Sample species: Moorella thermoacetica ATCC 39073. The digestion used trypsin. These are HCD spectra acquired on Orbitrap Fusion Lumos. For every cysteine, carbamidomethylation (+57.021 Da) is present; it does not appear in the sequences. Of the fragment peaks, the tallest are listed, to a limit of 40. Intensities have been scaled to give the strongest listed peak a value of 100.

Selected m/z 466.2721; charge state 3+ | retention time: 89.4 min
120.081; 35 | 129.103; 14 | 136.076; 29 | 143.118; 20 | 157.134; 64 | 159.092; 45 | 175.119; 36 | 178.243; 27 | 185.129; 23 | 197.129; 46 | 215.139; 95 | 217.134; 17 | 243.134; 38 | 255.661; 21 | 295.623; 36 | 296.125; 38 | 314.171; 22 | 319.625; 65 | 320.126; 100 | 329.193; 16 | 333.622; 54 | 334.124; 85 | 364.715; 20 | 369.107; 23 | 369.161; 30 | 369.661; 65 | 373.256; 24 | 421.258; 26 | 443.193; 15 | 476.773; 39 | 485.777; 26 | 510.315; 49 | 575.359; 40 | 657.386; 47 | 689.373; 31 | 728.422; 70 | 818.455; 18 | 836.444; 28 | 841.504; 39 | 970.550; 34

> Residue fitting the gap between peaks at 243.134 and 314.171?
A difference of 71.037 is observed; it matches alanine (A), residue mass 71.037.

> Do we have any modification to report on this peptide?
None to report.

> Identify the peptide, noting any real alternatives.
ELAIELAFHVVR
How sure: 99%

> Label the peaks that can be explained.
immonium F = 120.08; internal-LA-CO = 157.13; y1 = 175.12; internal-LA = 185.13; a2 = 215.14; b2 = 243.13; y4^2 = 255.66; b3 = 314.17; y5^2 = 329.19; y6^2 = 364.72; y3 = 373.26; y7^2 = 421.26; y8-H2O^2 = 476.77; y8^2 = 485.78; y4 = 510.32; y5 = 657.39; y6 = 728.42; y7 = 841.50; y8 = 970.55

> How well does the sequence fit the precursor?
Using the theoretical m/z of 466.2698, one obtains an error of +5.0 ppm.

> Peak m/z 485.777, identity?
You are looking at y8^2 at m/z 485.777, which corresponds to the last 8 residues (ELAFHVVR), charge 2+.

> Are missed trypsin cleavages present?
None were missed.

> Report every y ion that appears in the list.
y1, y3, y4, y5, y6, y7 and y8.